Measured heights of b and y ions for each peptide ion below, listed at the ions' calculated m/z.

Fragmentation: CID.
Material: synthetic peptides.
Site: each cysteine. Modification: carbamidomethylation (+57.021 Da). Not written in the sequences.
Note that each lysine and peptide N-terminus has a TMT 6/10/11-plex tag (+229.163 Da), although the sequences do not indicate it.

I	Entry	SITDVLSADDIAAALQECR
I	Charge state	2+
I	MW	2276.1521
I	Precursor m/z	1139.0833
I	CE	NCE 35
335.150   3% = y2
430.286   8% = b2
464.192   2% = y3
531.334   7% = b3
592.251   4% = y4
646.361   100% = b4
705.335   9% = y5
745.429   41% = b5
776.372   13% = y6
847.409   15% = y7
858.513   40% = b6
918.446   21% = y8
945.545   15% = b7
1016.583   6% = b8
1031.530   69% = y9
1146.557   39% = y10
1246.636   47% = b10
1261.584   18% = y11
1332.621   20% = y12
1359.720   14% = b11
1419.653   46% = y13
1430.758   12% = b12
1501.795   10% = b13
1532.737   29% = y14
1572.832   9% = b14
1631.806   41% = y15
1685.916   5% = b15
1746.833   7% = y16
1813.974   2% = b16
1847.880   10% = y17
1943.017   3% = b17
1960.964   3% = y18

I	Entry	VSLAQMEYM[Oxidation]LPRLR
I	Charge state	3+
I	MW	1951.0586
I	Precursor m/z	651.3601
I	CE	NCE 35
482.773   100% = y7(2+)
600.392   50% = b4
728.450   100% = b5
812.421   50% = y13(2+)
889.481   50% = b13(2+)
988.534   100% = b7

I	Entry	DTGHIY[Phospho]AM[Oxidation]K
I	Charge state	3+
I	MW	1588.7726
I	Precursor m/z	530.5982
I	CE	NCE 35
262.159   1% = y2(2+)
297.678   3% = y3(2+)
320.666   63% = b4(2+)
345.197   18% = b1
376.276   34% = y1
377.208   33% = b5(2+)
419.193   2% = y4(2+)
446.245   5% = b2
475.735   51% = y5(2+)
498.723   91% = b6(2+)
503.266   71% = b3
523.311   12% = y2
534.242   12% = b7(2+)
544.264   4% = y6(2+)
572.775   2% = y7(2+)
594.348   39% = y3
607.759   14% = b8(2+)
623.299   20% = y8(2+)
640.325   100% = b4
753.409   5% = b5
837.378   36% = y4
950.462   3% = y5

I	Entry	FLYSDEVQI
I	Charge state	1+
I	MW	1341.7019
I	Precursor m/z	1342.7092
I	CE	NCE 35
377.239   2% = b1
490.323   10% = b2
653.386   16% = b3
740.418   9% = b4
855.445   68% = b5
966.478   2% = y8
984.488   79% = b6
1083.556   100% = b7
1211.615   80% = b8

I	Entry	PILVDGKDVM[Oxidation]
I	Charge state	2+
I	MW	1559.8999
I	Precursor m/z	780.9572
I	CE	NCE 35
397.718   13% = y5(2+)
440.307   7% = b2
553.391   20% = b3
591.387   13% = b7(2+)
648.900   100% = b8(2+)
652.460   20% = b4
698.434   47% = b9(2+)
767.486   73% = b5
794.428   33% = y5
909.455   13% = y6
1008.523   7% = y7

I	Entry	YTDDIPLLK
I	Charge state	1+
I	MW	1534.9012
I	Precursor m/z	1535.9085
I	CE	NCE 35
489.360   7% = y2
494.281   2% = b2
602.444   2% = y3
609.308   21% = b3
699.497   100% = y4
724.335   91% = b4
812.581   59% = y5
837.419   60% = b5
927.608   32% = y6
934.472   10% = b6
1042.635   6% = y7
1047.556   37% = b7
1143.682   14% = y8
1160.640   57% = b8

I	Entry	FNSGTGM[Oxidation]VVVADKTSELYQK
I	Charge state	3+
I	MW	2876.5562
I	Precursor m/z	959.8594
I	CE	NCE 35
376.276   10% = y1
727.935   100% = y8(2+)
780.482   10% = y4
870.501   10% = y11(2+)
909.524   10% = y5
940.440   30% = b7
941.511   20% = b14(2+)
1049.548   10% = b16(2+)
1423.709   10% = b12